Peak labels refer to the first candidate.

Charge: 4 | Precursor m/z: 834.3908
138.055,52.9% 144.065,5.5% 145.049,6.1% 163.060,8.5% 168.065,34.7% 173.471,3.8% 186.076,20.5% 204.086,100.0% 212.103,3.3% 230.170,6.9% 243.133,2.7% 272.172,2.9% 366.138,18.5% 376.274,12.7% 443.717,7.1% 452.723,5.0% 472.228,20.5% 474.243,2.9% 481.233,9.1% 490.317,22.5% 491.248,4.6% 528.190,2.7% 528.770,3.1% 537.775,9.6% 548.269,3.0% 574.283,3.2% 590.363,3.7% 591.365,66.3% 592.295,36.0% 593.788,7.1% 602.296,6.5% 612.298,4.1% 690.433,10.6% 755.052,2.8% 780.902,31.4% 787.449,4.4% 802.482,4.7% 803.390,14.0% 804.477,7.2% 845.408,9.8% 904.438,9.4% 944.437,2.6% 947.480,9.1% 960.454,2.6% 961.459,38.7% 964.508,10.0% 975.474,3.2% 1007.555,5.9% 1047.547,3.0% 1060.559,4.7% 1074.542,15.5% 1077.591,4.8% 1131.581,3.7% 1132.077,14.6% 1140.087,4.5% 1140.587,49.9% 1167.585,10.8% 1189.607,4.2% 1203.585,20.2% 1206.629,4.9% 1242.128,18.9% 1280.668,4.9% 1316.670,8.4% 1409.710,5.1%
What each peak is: 376.274 = y1 +K[+229.1629], 490.317 = y2 +N, 591.365 = y3 +T, 690.433 = y4 +V, 804.477 = y5 +N, 964.508 = y6 +C[+57.0215], 1077.591 = y7 +I, 1206.629 = y8 +E, 491.248 = b2 +[+229.1629]-C[+57.0215]T, 592.295 = b3 +T, 803.390 = b5 +PN, 904.438 = b6 +T, 961.459 = b7 +G, 1074.542 = b8 +I, 1203.585 = b9 +E, 1316.670 = b10 +I, 787.449 = y5-NH3, 947.480 = y6-NH3, 474.243 = y6-NH3++, 1060.559 = y7-NH3, 1189.607 = y8-NH3, 574.283 = b3-H2O, 944.437 = b7-NH3, 138.055 = oxonium HexNAc fragment, 144.065 = oxonium HexNAc fragment, 168.065 = oxonium HexNAc-2H2O, 186.076 = oxonium HexNAc-H2O, 204.086 = oxonium HexNAc, 366.138 = oxonium HexHexNAc, 528.190 = oxonium Hex2HexNAc, 1140.587 = Y0++, 1242.128 = Y1++, 212.103 = internal PN, 243.133 = internal IE, 612.298 = internal PNTGIE, 230.170 = whole tag
Putative peptide: [+229.1629]-C[+57.0215]TTPNTGIEIC[+57.0215]N[+1054.3700]VTNK[+229.1629]
Certainty: 90%
PTMs: a TMT 6/10/11-plex tag on the N-terminus, carbamidomethylation on C1, carbamidomethylation on C11, an N-glycan of composition HexNAc2Hex4 on N12 and a TMT 6/10/11-plex tag on K16
Bonds covered: 13 of 15
Protein's organism: Chaetomium thermophilum
Order taken from the database: C1-T2, P4-N5

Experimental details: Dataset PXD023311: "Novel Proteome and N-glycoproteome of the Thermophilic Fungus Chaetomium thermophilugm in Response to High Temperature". The sample is from Thermochaetoides thermophila. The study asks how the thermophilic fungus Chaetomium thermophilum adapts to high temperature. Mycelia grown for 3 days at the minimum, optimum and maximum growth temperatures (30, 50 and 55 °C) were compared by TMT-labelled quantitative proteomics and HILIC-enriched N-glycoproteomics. Sample details: strain: CGMCC 3.17990; material: mycelium; medium: CCM medium; time: 3 days growth; temperature: 30, 50 and 55 °C mixed in one TMT set; fraction: 4. Digestion: trypsin. Acquisition details: instrument Q Exactive Plus, fragmentation HCD.